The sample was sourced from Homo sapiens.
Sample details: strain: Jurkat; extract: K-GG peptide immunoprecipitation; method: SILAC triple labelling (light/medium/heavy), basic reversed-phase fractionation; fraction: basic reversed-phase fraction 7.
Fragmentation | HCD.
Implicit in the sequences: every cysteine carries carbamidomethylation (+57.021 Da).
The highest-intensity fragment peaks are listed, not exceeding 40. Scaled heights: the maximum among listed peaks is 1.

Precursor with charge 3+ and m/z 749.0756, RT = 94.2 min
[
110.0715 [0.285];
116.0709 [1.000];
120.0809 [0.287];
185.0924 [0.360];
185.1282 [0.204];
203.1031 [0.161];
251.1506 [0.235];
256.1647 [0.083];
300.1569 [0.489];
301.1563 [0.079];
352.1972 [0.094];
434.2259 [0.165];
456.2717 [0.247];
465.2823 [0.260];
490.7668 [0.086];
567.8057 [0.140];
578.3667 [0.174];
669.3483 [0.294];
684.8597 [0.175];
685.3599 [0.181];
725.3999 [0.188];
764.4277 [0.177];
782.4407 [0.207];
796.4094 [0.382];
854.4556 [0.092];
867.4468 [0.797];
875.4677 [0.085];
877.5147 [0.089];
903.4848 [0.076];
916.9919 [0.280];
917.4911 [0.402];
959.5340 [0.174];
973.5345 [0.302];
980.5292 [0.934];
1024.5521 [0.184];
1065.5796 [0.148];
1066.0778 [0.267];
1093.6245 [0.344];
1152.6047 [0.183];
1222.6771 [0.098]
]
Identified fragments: 116.0709 [y_1+], 980.5292 [b_9+], 867.4468 [b_8+], 300.1569 [y_3+], 917.4911 [b_16++ isotope], 796.4094 [b_7+], 185.0924 [y_2-H2O+], 1093.6245 [b_10+], 973.5345 [b_17++], 110.0715 [imm(H)], 916.9919 [b_16++], 1066.0778 [b_19++ isotope], 465.2823 [internal-ITIH], 456.2717 [b_3+], 251.1506 [internal-IH], 185.1282 [internal-AL], 725.3999 [y_13++], 1024.5521 [y_9+], 1152.6047 [y_10+], 685.3599 [b_12++ isotope], 764.4277 [y_7+], 684.8597 [b_12++], 434.2259 [b_8++], 203.1031 [y_2+], 1065.5796 [b_19++], 567.8057 [y_10-H2O++], 352.1972 [internal-TIH], 877.5147 [y_8+], 490.7668 [b_9++]
Proposed peptide: RWLPAGDALLQM[Oxidation]ITIHLPSP
P(correct): 99%
Other candidates: n/a
Elemental formula: C103H165N27O27S | Mass error: -1.7 ppm | Cleavages seen: 12 of 19 | Order not fixed by the main ion series: R1-L3, P4-D7, T14-H16